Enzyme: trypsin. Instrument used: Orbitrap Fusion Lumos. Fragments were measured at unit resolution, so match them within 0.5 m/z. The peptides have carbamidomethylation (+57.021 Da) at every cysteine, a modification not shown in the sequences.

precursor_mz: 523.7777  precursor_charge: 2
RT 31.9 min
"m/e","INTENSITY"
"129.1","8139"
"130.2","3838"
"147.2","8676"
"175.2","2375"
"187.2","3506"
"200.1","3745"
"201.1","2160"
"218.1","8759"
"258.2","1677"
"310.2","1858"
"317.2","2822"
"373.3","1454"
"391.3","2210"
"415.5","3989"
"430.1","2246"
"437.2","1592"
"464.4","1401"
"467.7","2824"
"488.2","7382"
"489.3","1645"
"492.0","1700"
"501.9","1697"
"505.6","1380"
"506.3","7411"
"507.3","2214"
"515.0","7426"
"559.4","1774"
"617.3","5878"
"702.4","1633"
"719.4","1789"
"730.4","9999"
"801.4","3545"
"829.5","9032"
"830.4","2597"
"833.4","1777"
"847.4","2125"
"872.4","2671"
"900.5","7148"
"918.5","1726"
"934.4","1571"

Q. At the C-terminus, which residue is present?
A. K (lysine).

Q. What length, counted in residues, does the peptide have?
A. Number of residues: 9.

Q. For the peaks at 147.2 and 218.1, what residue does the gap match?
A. Observed difference: 70.9. Matching residue: alanine (A). Residue mass: 71.0.

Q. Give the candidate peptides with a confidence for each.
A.
* KEDAEKQAK, probability 98%

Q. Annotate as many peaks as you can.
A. 129.1 -> y1-H2O+, 147.2 -> y1+, 200.1 -> y2-H2O+, 218.1 -> y2+, 258.2 -> b2+, 373.3 -> b3+, 415.5 -> b7++, 515.0 -> precursor-H2O++, 829.5 -> b7+, 830.4 -> b7+ isotope, 900.5 -> b8+, 918.5 -> y8+